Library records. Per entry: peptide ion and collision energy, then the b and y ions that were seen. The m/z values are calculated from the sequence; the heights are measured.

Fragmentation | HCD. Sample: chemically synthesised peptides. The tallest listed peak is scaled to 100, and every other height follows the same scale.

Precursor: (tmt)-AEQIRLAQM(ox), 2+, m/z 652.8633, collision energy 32
166.053=15 (y1)
294.112=6 (y2)
301.207=14 (b1)
365.149=3 (y3)
414.250=26 (b5²⁺)
430.250=22 (b2)
470.793=7 (b6²⁺)
478.233=2 (y4)
506.311=18 (b7²⁺)
558.308=39 (b3)
570.340=100 (b8²⁺)
634.334=4 (y5)
671.393=20 (b4)
747.418=3 (y6)
827.494=3 (b5)
875.477=8 (y7)
1004.519=8 (y8)
1139.673=4 (b8)

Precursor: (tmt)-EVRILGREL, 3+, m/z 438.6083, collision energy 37
132.102=20 (y1)
261.145=2 (y2)
294.179=2 (y5²⁺)
307.695=57 (b3²⁺)
359.213=100 (b1)
364.237=8 (b4²⁺)
417.246=2 (y3)
420.779=20 (b5²⁺)
428.772=5 (y7²⁺)
449.290=30 (b6²⁺)
458.281=49 (b2)
474.267=99 (y4)
478.306=75 (y8²⁺)
587.351=93 (y5)
700.435=34 (y6)
897.572=2 (b6)

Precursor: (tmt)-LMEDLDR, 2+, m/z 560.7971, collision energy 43
175.119=100 (y1)
290.146=5 (y2)
343.254=27 (b1)
403.230=44 (y3)
474.295=15 (b2)
518.257=9 (y4)
603.337=11 (b3)
718.364=40 (b4)
778.340=6 (y6)
831.448=2 (b5)
946.475=8 (b6)

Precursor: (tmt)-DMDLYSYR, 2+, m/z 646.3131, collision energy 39
175.119=62 (y1)
338.182=9 (y2)
345.197=26 (b1)
425.214=6 (y3)
476.238=7 (b2)
588.278=5 (y4)
591.265=100 (b3)
701.362=54 (y5)
704.349=62 (b4)
816.389=6 (y6)
867.412=27 (b5)
947.429=31 (y7)
954.444=17 (b6)
1117.507=7 (b7)

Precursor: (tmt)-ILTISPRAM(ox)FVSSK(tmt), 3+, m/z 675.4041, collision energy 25
343.254=92 (b1)
376.276=15 (y1)
456.338=39 (b2)
463.308=19 (y2)
505.832=29 (b7²⁺)
550.340=45 (y3)
557.386=19 (b3)
614.868=4 (b9²⁺)
634.355=14 (y9²⁺)
649.408=25 (y4)
677.871=19 (y10²⁺)
688.402=5 (b10²⁺)
734.413=21 (y11²⁺)
737.936=6 (b11²⁺)
757.502=30 (b5)
781.452=5 (b12²⁺)
784.937=39 (y12²⁺)
796.477=13 (y5)
824.968=7 (b13²⁺)
841.479=100 (y13²⁺)
1014.549=6 (y7)